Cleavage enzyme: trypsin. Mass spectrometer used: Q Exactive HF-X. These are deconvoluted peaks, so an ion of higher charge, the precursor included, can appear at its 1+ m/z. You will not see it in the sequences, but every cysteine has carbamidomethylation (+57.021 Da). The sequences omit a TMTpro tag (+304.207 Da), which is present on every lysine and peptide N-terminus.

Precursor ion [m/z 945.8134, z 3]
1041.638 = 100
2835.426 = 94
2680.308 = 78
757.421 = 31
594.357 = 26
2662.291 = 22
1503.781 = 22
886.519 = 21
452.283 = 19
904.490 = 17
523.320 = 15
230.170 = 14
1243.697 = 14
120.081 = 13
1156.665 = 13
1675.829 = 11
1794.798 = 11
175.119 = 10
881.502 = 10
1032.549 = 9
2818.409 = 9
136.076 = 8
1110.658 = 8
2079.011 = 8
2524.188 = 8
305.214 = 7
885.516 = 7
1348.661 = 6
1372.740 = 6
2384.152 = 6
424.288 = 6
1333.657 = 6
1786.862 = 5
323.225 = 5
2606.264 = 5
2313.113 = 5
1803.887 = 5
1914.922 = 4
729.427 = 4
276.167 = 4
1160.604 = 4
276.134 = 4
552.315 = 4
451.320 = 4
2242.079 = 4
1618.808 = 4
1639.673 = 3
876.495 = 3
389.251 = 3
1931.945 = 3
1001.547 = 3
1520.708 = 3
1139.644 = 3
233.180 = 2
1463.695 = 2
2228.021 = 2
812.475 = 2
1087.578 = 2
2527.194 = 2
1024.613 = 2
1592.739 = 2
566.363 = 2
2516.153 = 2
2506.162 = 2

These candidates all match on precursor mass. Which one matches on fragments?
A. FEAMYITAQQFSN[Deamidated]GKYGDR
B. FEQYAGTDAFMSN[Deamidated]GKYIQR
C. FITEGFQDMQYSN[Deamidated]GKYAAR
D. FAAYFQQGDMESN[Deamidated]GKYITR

Option: D; peptide: FAAYFQQGDMESN[Deamidated]GKYITR. Ion types: b and y; matched: 6 for A, 3 for B, 3 for C and 27 for D.

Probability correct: 0.99
Explained peaks: 120.081 imm F, 136.076 imm Y, 175.119 y1, 276.134 internal-FQ, 276.167 y2, 305.214 intact tag, 389.251 y3, 424.288 a1, 452.283 b1, 523.320 b2, 552.315 y4, 566.363 a3, 594.357 b3, 729.427 a4, 757.421 b4, 876.495 a5, 904.490 b5, 1024.613 y6-NH3, 1032.549 b6, 1041.638 y6, 1139.644 y7-NH3, 1156.665 y7, 1160.604 b7, 1243.697 y8, 1372.740 y9, 1463.695 b10, 1503.781 y10, 1592.739 b11, 1618.808 y11, 1675.829 y12, 1786.862 y13-NH3, 1794.798 b13, 1803.887 y13, 1914.922 y14-NH3, 1931.945 y14, 2079.011 y15, 2242.079 y16, 2313.113 y17, 2384.152 y18, 2835.426 precursor